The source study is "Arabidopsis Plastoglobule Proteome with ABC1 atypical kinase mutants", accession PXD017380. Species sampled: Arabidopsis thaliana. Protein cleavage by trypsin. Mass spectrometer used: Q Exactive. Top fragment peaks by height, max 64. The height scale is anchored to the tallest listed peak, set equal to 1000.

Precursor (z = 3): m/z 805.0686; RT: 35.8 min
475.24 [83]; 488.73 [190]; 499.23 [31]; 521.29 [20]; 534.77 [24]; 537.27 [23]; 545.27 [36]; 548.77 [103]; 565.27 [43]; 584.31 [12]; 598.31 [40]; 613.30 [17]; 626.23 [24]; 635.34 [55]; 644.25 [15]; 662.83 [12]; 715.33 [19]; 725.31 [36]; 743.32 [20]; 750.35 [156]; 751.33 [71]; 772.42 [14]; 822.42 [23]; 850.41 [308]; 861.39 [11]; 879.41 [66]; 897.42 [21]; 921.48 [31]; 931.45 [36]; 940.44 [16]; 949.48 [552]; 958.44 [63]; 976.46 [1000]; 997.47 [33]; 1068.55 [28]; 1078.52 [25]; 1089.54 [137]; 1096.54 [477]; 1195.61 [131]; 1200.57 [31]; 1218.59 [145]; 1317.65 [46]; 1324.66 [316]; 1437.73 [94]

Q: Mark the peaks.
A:
y5	521.29
y6 +N	635.34
y8 +ED	879.41
y9 +P	976.46
y9²⁺	488.73
y10 +L	1089.54
y10²⁺	545.27
y11 +E	1218.59
y12 +V	1317.65
b5	565.27
b7 +GE	751.33
b8 +V	850.41
b9 +V	949.48
b9²⁺	475.24
b10 +F	1096.54
b10²⁺	548.77
b11 +V	1195.61
b11²⁺	598.31
b12 +E	1324.66
b12²⁺	662.83
b13 +L	1437.73
y8-H2O	861.39
y9-H2O	958.44
y11-H2O	1200.57
b10-H2O	1078.52
a8	822.42
a9	921.48
a10	1068.55
internal PEDNTS	644.25

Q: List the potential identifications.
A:
1. AQDHLGEVVFVELPEDNTSVSK (confidence 0.99)

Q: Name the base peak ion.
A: m/z 976.46, ion y9, the last 9 residues (PEDNTSVSK), charge 1+.